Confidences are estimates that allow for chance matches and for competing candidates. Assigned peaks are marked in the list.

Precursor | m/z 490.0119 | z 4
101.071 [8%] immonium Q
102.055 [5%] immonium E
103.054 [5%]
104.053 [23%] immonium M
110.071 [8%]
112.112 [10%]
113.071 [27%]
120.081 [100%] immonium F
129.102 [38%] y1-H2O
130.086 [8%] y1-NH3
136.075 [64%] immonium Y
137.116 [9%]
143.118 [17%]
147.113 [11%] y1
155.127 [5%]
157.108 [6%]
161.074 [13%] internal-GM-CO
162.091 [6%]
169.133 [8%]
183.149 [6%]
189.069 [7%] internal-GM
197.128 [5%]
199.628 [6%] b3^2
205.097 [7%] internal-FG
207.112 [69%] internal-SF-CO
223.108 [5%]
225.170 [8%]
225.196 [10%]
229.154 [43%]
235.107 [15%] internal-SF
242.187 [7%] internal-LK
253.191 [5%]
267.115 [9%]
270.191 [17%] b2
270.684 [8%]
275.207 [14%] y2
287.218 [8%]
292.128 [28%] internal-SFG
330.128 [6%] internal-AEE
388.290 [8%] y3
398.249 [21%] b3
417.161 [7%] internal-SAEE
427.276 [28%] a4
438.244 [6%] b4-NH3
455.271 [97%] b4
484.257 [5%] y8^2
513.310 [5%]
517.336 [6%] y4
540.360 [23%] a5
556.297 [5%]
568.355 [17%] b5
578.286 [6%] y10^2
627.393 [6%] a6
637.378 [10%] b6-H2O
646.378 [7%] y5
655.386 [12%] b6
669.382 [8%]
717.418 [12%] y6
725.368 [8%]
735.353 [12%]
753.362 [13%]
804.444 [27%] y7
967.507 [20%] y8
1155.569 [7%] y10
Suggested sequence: RLQGISFGMYSAEELKK
Probability: 0.99
Modifications: none; Formula: C87H141N23O26S; Theoretical neutral mass: 1956.0139 Da; Bonds covered: 14 of 16; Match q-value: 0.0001; Protein: DNA-directed RNA polymerase I subunit RPA1 (POLR1A, O95602); Organism: Homo sapiens; Precursor neutral mass: 1956.018 Da

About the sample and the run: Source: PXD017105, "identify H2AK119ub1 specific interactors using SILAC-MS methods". This sample is of Homo sapiens origin. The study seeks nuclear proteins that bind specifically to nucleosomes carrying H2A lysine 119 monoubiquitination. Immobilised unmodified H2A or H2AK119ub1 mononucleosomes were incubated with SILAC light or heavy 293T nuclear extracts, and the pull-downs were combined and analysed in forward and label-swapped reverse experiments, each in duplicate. Sample details: strain: HEK293T; material: nuclear extract pull-down; extract: mononucleosome pull-down, in-gel digest; bait: H2AK119ub1 mononucleosome and unmodified H2A mononucleosome mixed. Protein digestion was performed with trypsin. The spectra come from Q Exactive, and fragmentation was by HCD.